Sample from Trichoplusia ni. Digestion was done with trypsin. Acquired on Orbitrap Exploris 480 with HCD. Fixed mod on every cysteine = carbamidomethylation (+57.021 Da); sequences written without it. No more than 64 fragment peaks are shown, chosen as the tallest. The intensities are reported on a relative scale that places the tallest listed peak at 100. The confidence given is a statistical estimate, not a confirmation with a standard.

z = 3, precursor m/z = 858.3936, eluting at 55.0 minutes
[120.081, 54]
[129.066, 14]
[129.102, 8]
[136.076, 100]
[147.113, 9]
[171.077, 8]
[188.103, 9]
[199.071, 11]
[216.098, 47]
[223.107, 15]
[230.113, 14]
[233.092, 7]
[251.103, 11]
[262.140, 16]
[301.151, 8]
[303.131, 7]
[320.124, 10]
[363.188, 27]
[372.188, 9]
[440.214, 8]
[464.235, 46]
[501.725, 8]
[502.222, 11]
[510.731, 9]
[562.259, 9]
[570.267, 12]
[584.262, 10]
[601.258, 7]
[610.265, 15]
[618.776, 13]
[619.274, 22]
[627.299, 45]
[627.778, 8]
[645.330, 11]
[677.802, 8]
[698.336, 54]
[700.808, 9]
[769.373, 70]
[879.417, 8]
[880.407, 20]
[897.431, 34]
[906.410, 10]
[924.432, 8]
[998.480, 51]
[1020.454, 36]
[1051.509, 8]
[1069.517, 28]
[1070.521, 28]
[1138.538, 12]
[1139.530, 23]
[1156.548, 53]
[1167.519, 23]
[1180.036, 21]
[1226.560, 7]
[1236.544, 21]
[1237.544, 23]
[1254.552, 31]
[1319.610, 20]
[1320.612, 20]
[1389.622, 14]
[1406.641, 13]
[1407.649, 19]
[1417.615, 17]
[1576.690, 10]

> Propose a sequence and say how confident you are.
TNSSVRTCNFSYSATQAAYTTDK
ID confidence: 0.99

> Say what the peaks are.
imm. F (120.081) | y1-H2O (129.102) | imm. Y (136.076) | y1 (147.113) | a2 (188.103) | b2-NH3 (199.071) | b2 (216.098) | int(SY-CO) (223.107) | int(TQ) (230.113) | int(SY-H2O) (233.092) | int(SY) (251.103) | y2 (262.140) | int(ATQ) (301.151) | b3 (303.131) | y3 (363.188) | int(ATQA) (372.188) | y8-H2O²⁺ (440.214) | y4 (464.235) | b9-H2O²⁺ (501.725) | b9²⁺ (510.731) | y11-NH3²⁺ (570.267) | b10²⁺ (584.262) | b11-H2O²⁺ (618.776) | y5 (627.299) | b11²⁺ (627.778) | b6 (645.330) | y6 (698.336) | y7 (769.373) | y8-H2O (879.417) | y8-NH3 (880.407) | y8 (897.431) | b8 (906.410) | y9 (998.480) | b9 (1020.454) | y10-H2O (1051.509) | y10 (1069.517) | y10 M+1 (1070.521) | y11-H2O (1138.538) | y11-NH3 (1139.530) | y11 (1156.548) | b10 (1167.519) | a11 (1226.560) | b11 (1254.552) | y12 (1319.610) | y12 M+1 (1320.612) | y13-NH3 (1389.622) | y13 (1406.641) | y13 M+1 (1407.649) | b12 (1417.615)

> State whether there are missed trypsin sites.
Cleavage was missed after R6, for a total of 1.

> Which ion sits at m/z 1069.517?
m/z 1069.517: y10, the last 10 residues (ATQAAYTTDK), charge 1+.

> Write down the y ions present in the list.
y1, y2, y3, y4, y5, y6, y7, y8, y9, y10, y11, y12 and y13.